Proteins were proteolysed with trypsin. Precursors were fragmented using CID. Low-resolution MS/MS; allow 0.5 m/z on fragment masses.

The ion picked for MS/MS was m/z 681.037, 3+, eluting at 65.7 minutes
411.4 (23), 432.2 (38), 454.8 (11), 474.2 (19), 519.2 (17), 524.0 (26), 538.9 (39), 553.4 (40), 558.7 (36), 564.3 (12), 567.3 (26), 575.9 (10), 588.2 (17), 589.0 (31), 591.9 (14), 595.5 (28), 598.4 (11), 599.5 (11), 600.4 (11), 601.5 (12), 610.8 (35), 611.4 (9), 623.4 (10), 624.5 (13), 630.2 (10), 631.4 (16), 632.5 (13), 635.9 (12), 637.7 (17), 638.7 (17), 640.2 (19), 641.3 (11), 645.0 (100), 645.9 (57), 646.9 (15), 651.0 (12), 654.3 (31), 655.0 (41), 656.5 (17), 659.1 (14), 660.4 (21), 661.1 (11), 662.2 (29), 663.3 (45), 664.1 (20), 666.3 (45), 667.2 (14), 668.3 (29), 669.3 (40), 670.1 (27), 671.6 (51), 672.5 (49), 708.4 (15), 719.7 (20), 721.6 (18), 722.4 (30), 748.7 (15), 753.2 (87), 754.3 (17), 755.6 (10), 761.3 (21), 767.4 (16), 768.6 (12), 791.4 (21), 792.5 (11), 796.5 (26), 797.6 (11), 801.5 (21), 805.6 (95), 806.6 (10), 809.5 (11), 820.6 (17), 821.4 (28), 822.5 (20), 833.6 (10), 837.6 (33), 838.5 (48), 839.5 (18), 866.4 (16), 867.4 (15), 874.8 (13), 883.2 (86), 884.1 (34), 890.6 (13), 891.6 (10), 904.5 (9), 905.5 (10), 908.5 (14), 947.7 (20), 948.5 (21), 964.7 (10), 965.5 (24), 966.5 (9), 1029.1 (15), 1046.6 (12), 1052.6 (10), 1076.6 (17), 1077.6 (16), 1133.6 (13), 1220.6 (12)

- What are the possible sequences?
  HLVASDVVSGPLISFSGVEK (prob. 99%)

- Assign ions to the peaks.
  * 411.4 = b8(2+)
* 432.2 = y4
* 454.8 = b9(2+)
* 519.2 = y5
* 538.9 = y10(2+)
* 567.3 = y11(2+)
* 588.2 = b12(2+)
* 610.8 = y12(2+)
* 623.4 = b6
* 645.0 = b13(2+)
* 660.4 = y13(2+)
* 666.3 = y6
* 667.2 = y6 M+1
* 722.4 = b7
* 753.2 = y7
* 754.3 = y7 M+1
* 767.4 = y15(2+)
* 805.6 = b16(2+)
* 821.4 = b8
* 866.4 = y8
* 883.2 = b18(2+)
* 908.5 = b9
* 965.5 = b10
* 966.5 = b10 M+1
* 1076.6 = y10
* 1133.6 = y11
* 1220.6 = y12

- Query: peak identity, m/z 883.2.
  The m/z 883.2 peak is b18(2+), meaning the first 18 residues (HLVASDVVSGPLISFSGV), charge 2+.